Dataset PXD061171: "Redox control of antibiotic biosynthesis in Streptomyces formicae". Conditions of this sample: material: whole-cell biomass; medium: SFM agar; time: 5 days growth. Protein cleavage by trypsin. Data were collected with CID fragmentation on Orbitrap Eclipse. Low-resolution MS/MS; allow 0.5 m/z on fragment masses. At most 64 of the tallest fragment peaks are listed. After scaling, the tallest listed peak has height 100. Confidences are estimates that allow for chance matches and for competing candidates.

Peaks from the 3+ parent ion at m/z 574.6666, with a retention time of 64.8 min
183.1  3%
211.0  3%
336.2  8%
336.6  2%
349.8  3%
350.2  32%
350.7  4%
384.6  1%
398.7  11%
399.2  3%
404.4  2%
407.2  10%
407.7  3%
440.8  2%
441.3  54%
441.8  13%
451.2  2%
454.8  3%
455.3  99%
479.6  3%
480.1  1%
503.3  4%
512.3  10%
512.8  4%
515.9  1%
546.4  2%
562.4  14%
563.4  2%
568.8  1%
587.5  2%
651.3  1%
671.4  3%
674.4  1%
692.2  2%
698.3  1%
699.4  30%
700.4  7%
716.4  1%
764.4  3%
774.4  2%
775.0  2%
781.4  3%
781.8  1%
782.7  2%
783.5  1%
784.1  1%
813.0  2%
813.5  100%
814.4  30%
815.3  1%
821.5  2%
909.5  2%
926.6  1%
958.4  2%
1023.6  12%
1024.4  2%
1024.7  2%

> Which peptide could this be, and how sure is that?
(tmtpro)-VTGHPIPEVLAER (very strong, 99%)

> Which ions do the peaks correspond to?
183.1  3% ?
211.0  3% ?
336.2  8% ?
336.6  2% ?
349.8  3% y6-H2O²⁺
350.2  32% b4²⁺
350.7  4% ?
384.6  1% ?
398.7  11% ?
399.2  3% ?
404.4  2% b1
407.2  10% y7²⁺
407.7  3% ?
440.8  2% ?
441.3  54% ?
441.8  13% ?
451.2  2% ?
454.8  3% ?
455.3  99% b6²⁺
479.6  3% ?
480.1  1% ?
503.3  4% ?
512.3  10% y9²⁺
512.8  4% ?
515.9  1% ?
546.4  2% ?
562.4  14% b3
563.4  2% b3 isotope
568.8  1% ?
587.5  2% y5
651.3  1% ?
671.4  3% a4
674.4  1% ?
692.2  2% ?
698.3  1% ?
699.4  30% b4
700.4  7% b4 isotope
716.4  1% y6
764.4  3% ?
774.4  2% b12²⁺
775.0  2% ?
781.4  3% ?
781.8  1% ?
782.7  2% ?
783.5  1% ?
784.1  1% ?
813.0  2% ?
813.5  100% y7
814.4  30% y7 isotope
815.3  1% ?
821.5  2% ?
909.5  2% b6
926.6  1% ?
958.4  2% ?
1023.6  12% y9
1024.4  2% y9 isotope
1024.7  2% ?

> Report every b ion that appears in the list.
b1, b3, b4, b6 and b12.

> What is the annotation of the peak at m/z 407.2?
m/z 407.2 is identified as y7²⁺, representing the last 7 residues (PEVLAER), charge 2+.

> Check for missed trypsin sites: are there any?
No missed cleavages.